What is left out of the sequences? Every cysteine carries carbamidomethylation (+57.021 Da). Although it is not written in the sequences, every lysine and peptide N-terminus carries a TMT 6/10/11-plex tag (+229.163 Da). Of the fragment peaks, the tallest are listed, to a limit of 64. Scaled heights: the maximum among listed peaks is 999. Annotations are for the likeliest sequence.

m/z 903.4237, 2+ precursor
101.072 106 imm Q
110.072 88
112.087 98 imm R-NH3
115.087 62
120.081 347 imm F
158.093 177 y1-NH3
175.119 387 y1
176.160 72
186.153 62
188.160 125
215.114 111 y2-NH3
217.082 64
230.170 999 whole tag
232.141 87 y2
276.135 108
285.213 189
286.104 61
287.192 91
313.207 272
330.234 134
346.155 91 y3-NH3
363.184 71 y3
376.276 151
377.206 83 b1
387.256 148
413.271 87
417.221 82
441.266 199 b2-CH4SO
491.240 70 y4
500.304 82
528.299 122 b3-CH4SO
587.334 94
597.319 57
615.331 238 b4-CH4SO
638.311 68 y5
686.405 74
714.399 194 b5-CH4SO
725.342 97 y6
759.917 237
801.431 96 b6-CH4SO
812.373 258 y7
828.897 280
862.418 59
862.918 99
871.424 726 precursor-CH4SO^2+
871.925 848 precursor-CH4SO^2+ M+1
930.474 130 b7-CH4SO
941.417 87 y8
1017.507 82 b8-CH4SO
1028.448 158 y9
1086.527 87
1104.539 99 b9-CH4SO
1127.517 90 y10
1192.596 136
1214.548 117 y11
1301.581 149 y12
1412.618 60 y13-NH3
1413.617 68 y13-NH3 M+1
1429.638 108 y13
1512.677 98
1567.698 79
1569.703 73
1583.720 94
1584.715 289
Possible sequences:
1. M[+15.9949]QSSVSESSFQMGR (0.99)
Formula: C70[13C]4H121N20[15N]O27S2 | Calculated mass: 1804.8287 Da | Precursor error: +2.3 ppm | Intensity explained: 65% | Backbone bonds with an ion: 13 of 13 | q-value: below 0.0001 | Precursor neutral mass: 1804.833 Da | Residues the ladder does not order: none

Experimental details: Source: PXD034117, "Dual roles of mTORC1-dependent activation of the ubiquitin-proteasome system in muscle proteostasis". Source species: Mus musculus. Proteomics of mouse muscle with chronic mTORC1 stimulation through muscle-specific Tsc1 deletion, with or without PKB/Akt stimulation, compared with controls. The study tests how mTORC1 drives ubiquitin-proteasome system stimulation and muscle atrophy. Experimental condition: material: skeletal muscle. Digestion was done with trypsin. Acquired on Q Exactive HF.